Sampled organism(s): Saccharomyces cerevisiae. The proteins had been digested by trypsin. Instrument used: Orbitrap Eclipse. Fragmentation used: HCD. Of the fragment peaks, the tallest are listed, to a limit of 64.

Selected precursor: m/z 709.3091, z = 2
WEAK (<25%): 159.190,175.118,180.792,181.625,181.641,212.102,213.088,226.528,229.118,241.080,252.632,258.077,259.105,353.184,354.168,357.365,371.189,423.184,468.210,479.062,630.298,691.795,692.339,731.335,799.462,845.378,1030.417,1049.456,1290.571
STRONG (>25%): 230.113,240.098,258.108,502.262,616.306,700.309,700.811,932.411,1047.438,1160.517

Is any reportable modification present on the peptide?
No modification to report.

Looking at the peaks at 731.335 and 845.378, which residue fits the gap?
That is a gap of 114.043, so it matches asparagine (N) (residue mass 114.043).

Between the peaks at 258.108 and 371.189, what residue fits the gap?
The gap comes to 113.081. The residue that fits is leucine or isoleucine (L/I), residue mass 113.084.

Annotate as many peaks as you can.
175.118  y1
502.262  y4
616.306  y5
731.335  y6
845.378  y7
423.184  y7(2+)
932.411  y8
1047.438  y9
1160.517  y10
258.108  b2
371.189  b3
1030.417  y9-NH3
240.098  b2-H2O
241.080  b2-NH3
353.184  b3-H2O
354.168  b3-NH3
468.210  b4-H2O
230.113  a2
700.309  prec-H2O(2+)
700.811  prec-NH3(2+)
212.102  int(NP)
229.118  int(ID)

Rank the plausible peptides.
QEIDSNDNPTER (0.99)

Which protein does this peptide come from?
Small ribosomal subunit protein uS2m (MRP4, P32902), residues 293 to 304.

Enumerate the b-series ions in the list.
b2 and b3.